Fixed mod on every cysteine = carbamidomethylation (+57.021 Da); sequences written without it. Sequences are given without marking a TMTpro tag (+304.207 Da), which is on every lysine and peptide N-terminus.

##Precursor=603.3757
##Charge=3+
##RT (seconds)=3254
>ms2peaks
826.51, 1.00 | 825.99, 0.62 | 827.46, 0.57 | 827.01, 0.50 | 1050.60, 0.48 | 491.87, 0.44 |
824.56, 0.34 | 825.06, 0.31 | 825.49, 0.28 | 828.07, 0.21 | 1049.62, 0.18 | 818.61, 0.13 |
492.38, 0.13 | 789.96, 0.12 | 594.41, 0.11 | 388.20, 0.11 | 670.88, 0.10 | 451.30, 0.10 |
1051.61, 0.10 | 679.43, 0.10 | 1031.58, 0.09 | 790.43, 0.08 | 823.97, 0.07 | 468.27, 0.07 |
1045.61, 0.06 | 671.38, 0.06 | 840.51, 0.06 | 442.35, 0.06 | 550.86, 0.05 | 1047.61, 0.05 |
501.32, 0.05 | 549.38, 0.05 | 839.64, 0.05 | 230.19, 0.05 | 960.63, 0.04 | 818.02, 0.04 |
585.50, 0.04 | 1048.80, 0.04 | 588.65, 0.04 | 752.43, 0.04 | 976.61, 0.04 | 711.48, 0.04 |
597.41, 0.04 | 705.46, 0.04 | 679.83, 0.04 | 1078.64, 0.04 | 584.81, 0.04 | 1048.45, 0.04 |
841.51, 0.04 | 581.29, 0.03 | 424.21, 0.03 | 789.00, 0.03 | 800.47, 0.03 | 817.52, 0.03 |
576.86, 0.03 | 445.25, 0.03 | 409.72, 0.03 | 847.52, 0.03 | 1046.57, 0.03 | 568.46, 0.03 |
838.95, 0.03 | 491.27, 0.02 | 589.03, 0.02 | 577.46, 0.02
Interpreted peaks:
y1	451.30
y3^2+	491.87
y4^2+	549.38
b1	468.27
b4	711.48
b5	826.51
b7^2+	679.43
Likeliest peptide: YTAADVKK, firm, 99%
PTMs: only the fixed ones
Chemical formula: C64[13C]21H141N13[15N]6O22
Protein: Elongation factor Ts (tsf, A0A291QGI1)
Protein positions: 4-11
Measured neutral mass: 1807.105 Da
Cleavage: one end was not made by the enzyme

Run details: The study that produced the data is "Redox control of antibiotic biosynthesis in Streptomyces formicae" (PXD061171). Organism: Streptomyces formicae. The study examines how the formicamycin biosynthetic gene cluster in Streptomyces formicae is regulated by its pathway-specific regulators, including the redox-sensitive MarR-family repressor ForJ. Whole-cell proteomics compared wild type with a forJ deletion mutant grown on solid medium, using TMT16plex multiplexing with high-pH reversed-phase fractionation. Sample conditions: material: whole-cell biomass; medium: SFM agar; time: 5 days growth. Enzyme used for proteolysis: trypsin. The instrument in this experiment was Orbitrap Eclipse; ions were fragmented by CID. Low-resolution MS/MS; allow 0.5 m/z on fragment masses.